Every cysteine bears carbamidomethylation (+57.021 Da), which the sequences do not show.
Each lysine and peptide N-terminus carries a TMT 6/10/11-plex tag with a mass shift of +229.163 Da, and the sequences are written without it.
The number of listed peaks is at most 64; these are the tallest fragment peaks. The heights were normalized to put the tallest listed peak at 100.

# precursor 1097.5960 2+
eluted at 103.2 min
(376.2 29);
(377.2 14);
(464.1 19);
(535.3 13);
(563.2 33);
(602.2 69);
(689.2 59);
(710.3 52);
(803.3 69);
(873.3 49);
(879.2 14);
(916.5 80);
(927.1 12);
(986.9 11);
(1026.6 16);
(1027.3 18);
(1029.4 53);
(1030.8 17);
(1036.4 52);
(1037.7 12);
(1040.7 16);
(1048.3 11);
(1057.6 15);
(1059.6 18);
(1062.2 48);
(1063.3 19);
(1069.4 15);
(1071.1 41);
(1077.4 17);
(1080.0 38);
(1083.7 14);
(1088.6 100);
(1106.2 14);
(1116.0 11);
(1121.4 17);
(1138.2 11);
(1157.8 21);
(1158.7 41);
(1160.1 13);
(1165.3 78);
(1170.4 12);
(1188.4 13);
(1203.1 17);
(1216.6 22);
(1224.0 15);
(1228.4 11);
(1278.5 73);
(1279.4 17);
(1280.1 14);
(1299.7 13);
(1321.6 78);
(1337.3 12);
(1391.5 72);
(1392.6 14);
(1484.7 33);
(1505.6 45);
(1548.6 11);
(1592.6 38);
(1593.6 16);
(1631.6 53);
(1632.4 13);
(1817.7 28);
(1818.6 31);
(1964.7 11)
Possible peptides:
* FSVFYYEILNSPEK (0.99)
Modifications: only the fixed ones
Precursor error: +0.5 ppm
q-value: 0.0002
Measured neutral mass: 2193.177 Da
Specificity: one end was not made by the enzyme
Order not shown by the fragments: P12-E13
Annotated peaks:
* 376.2 = y1
* 464.1 = b2
* 535.3 = a3
* 563.2 = b3
* 602.2 = y3
* 689.2 = y4
* 710.3 = b4
* 803.3 = y5
* 873.3 = b5
* 916.5 = y6
* 1029.4 = y7
* 1036.4 = b6
* 1088.6 = prec-18^2
* 1158.7 = y8
* 1165.3 = b7
* 1278.5 = b8
* 1279.4 = b8 isotope
* 1321.6 = y9
* 1391.5 = b9
* 1392.6 = b9 isotope
* 1484.7 = y10
* 1505.6 = b10
* 1592.6 = b11
* 1593.6 = b11 isotope
* 1631.6 = y11
* 1632.4 = y11 isotope
* 1817.7 = y13
* 1818.6 = y13 isotope

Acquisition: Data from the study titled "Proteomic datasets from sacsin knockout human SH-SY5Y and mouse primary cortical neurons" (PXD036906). Species: Mus musculus. Digested with trypsin. MS/MS fragmentation: CID. Low-resolution MS/MS; allow 0.5 m/z on fragment masses.